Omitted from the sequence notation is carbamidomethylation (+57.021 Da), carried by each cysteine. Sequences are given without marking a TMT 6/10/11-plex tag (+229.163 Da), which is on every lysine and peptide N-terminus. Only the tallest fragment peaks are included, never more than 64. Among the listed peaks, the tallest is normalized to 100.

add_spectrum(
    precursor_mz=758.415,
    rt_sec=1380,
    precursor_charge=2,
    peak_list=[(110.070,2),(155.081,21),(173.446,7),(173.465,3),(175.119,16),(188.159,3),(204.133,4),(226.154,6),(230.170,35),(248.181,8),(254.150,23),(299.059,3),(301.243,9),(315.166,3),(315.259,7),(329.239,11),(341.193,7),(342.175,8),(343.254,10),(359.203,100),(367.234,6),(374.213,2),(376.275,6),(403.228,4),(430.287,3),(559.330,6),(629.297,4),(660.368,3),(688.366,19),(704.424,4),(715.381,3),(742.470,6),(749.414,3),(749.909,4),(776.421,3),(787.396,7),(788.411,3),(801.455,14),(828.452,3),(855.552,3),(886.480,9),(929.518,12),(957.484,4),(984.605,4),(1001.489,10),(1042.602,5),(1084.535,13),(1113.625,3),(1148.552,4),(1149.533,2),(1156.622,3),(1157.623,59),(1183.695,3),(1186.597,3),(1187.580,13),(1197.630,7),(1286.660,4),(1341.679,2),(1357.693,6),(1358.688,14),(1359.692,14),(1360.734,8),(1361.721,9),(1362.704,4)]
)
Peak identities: y1 (175.119), y3 (359.203), y6 (715.381), y7 (828.452), y8 (957.484), y10 (1187.580), b1 (329.239), b2 (430.287), b3 (559.330), b4 (688.366), b5 (801.455), b6 (929.518), b7 (1042.602), b8 (1157.623), y3-H2O (341.193), y3-NH3 (342.175), a1 (301.243), precursor-H2O 2+ (749.414), precursor-NH3 2+ (749.909), intact tag (230.170)
Best hit: VTEEIQLDPSR
Probability: 99%
Alternative assignments: none
Modified residues: only the fixed ones
Theoretical neutral mass: 1514.8143 Da
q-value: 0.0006
Precursor neutral mass: 1514.815 Da
Residues whose order the peaks leave open: P9-S10

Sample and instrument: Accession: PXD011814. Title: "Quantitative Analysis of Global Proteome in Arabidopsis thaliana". The sample was obtained from Arabidopsis thaliana. Recorded for this sample: material: seedling. Proteolysis: trypsin. Spectra were recorded on Q Exactive using HCD fragmentation.